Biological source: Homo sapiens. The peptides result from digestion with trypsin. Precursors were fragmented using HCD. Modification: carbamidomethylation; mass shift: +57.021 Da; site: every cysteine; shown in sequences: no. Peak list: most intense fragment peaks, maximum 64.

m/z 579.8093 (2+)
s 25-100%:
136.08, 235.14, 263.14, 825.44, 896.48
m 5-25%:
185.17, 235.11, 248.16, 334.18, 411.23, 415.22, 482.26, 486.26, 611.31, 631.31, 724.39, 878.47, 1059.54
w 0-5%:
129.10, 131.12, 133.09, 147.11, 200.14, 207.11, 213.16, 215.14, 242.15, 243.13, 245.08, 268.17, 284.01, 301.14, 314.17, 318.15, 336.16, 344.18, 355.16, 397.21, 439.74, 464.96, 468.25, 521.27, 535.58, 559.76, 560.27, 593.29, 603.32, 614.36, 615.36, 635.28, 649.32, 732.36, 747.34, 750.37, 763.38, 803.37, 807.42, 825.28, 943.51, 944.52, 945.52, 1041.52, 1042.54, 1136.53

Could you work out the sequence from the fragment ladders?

With m/z 579.8093 and charge 2+, the precursor has a neutral mass of 1157.604 Da.

From the C-terminus, the y series, with water plus one proton (19.018) as its origin:
y1 147.11: +128.09 = K
y2 248.16: +101.05 = T
y3 411.23: +163.07 = Y
y4 482.26: +71.03 = A
y5 611.31: +129.05 = E
y6 724.39: +113.08 = L/I
y7 825.44: +101.05 = T
y8 896.48: +71.04 = A
y9 1059.54: +163.06 = Y
Subtract the last y ion from the whole peptide (MH+): 99.07 = V

b series (read from the N-terminus; start 1.007, a proton):
b2 263.14: +262.13 = a gap (could be V + Y, in either order)
b3 334.18: +71.04 = A

The match is VYATLEAYTK (calculated mass 1157.597 Da). The steps do not tell L from I, so the letters chosen there are not shown by the ladders.

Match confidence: 99%
Annotation:
129.10 y1-H2O
136.08 imm(Y)
147.11 y1
207.11 int. YA-CO
215.14 int. TL
235.11 int. YA
235.14 a2
243.13 int. LE
248.16 y2
263.14 b2
314.17 int. LEA
318.15 int. YAT-H2O
334.18 b3
336.16 int. YAT
344.18 int. TLE
411.23 y3
415.22 int. ATLE
439.74 y8-H2O 2+
482.26 y4
521.27 y9-H2O 2+
593.29 y5-H2O
611.31 y5
724.39 y6
807.42 y7-H2O
825.44 y7
878.47 y8-H2O
896.48 y8
1041.52 y9-H2O
1059.54 y9